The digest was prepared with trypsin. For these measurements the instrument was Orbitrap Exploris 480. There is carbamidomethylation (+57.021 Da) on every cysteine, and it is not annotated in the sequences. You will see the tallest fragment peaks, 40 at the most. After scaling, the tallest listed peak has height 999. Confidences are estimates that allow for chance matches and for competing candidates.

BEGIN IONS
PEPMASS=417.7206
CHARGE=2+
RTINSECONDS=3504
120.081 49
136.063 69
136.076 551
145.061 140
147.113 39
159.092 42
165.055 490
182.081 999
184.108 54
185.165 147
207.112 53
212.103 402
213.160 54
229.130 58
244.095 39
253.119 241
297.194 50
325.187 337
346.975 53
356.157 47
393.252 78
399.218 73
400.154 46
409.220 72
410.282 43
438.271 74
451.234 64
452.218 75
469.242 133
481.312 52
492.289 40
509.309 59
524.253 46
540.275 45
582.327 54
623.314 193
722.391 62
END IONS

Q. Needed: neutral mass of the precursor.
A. Evaluating 2 × (m/z − 1.00728) gives 833.427 Da.

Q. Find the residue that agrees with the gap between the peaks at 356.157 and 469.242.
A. The interval measures 113.085 and matches leucine or isoleucine (L/I), residue mass 113.084.

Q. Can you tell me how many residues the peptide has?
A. 8 residues long.

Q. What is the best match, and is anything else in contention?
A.
#1 GSPNLLAY (near certain, 99%)

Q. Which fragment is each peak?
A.
Y immonium	136.076
b2	145.061
y1	182.081
int PN-CO	184.108
int PN	212.103
y2	253.119
int PNL	325.187
b4	356.157
int PNLL	438.271
b5-H2O	451.234
b5-NH3	452.218
b5	469.242
int PNLLA	509.309
b6	582.327

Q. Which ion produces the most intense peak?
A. At m/z 182.081: y1, corresponding to the last residue (Y), charge 1+.

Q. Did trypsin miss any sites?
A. No.

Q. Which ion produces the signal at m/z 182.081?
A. The signal at m/z 182.081 corresponds to y1, namely the last residue (Y), charge 1+.

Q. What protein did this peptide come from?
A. Alkaline protease 1 (alp1, P12547, Aspergillus oryzae), residues 392 to 399.